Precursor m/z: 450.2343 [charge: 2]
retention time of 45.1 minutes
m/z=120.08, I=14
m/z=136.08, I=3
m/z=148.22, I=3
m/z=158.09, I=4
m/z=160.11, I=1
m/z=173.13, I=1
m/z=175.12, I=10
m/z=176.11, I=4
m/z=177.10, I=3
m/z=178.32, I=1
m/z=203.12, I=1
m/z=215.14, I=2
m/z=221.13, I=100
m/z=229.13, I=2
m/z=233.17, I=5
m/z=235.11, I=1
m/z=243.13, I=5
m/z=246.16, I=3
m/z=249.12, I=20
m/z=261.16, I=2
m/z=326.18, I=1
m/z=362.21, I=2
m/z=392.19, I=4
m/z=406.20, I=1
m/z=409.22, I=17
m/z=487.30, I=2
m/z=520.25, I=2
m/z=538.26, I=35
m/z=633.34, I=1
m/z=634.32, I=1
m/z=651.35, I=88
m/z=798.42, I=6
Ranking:
1. TFLEYAR [near certain]
Formula: C42H62N10O12 | Monoisotopic mass: 898.4549 Da | Error: -0.9 ppm | Matched intensity: 95% | Precursor neutral mass: 898.454 Da
Assignments: 175.12 y1 | 246.16 y2 | 409.22 y3 | 538.26 y4 | 651.35 y5 | 326.18 y5^2 | 798.42 y6 | 249.12 b2 | 362.21 b3 | 158.09 y1-NH3 | 229.13 y2-NH3 | 392.19 y3-NH3 | 520.25 y4-H2O | 633.34 y5-H2O | 634.32 y5-NH3 | 221.13 a2 | 215.14 int. LE-CO | 233.17 int. FL-CO | 235.11 int. YA | 243.13 int. LE | 261.16 int. FL | 406.20 int. LEY | 120.08 imm(F) | 136.08 imm(Y)

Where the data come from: The study's record names Yarrowia lipolytica and Rhodotorula toruloides. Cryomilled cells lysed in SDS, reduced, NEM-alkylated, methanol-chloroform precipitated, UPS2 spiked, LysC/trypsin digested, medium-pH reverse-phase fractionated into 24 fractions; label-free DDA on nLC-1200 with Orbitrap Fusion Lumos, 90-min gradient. Sample details: strain: IFO0880; material: cells; method: label-free data-dependent acquisition, Orbitrap Fusion Lumos. The protein sample was treated with trypsin for digestion. Dissociation method: HCD.